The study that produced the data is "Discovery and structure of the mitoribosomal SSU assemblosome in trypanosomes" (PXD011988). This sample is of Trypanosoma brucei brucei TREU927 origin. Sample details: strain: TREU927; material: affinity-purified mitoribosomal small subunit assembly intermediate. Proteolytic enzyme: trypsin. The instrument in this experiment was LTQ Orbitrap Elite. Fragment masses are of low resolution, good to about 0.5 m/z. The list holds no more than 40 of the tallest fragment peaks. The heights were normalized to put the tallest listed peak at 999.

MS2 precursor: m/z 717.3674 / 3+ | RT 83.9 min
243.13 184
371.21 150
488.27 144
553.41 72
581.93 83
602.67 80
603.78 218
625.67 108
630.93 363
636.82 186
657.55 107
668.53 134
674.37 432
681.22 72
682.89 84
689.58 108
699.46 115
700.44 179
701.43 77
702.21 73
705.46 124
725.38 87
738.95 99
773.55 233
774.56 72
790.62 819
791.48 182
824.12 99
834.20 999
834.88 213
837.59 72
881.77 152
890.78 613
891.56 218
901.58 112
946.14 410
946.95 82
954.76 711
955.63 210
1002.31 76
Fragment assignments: y4 at 488.27 | y6 at 674.37 | y7 at 773.55 | y8 at 901.58 | y13++ at 790.62 | y14++ at 834.20 | y15++ at 890.78 | y16++ at 954.76 | b2 at 243.13 | b3 at 371.21 | b10++ at 625.67 | b11++ at 689.58 | b12++ at 738.95 | b5-H2O at 553.41 | y11++ or b6 at 668.53 | b15++ or y15-H2O++ at 881.77
Candidates, best first:
1. LEQLSPFPWEQVADVLEK and a sodium ion in place of a proton (+21.982 Da), position not fixed by the fragments (highly likely)
Species: Trypanosoma brucei; Neutral mass: 2149.080 Da